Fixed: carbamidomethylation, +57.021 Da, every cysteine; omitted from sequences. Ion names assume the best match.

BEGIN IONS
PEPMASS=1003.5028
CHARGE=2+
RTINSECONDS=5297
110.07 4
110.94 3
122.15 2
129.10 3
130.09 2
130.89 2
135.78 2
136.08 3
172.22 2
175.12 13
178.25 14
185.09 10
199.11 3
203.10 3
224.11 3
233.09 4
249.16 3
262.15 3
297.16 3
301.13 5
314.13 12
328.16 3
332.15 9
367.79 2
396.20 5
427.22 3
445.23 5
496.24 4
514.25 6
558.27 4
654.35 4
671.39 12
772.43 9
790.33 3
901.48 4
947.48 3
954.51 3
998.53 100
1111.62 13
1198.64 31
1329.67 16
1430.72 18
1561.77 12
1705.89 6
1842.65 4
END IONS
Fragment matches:
175.12  y1
262.15  y2
671.39  y7
772.43  y8
901.48  y9
998.53  y10
1111.62  y11
1198.64  y12
1329.67  y13
1430.72  y14
1561.77  y15
203.10  b2
332.15  b3
445.23  b4
654.35  y7-NH3
185.09  b2-H2O
314.13  b3-H2O
427.22  b4-H2O
558.27  b5-H2O
199.11  internal-TP
233.09  internal-MT
297.16  internal-PAGA
496.24  internal-PETPA
Assignment: TTEIMTMSLPETPAGALSR
Assignment confidence: very high, 99%
Runners-up: none found
Modifications: none
Calculated monoisotopic mass: 2004.9860 Da
Precursor error: +2.5 ppm
Share of listed intensity explained: 78%
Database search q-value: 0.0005
Stretches of unproven order: P13-L17

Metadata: Source species: Moorella thermoacetica ATCC 39073. Enzyme: trypsin. Instrument used: Orbitrap Fusion Lumos. Fragmentation used: HCD.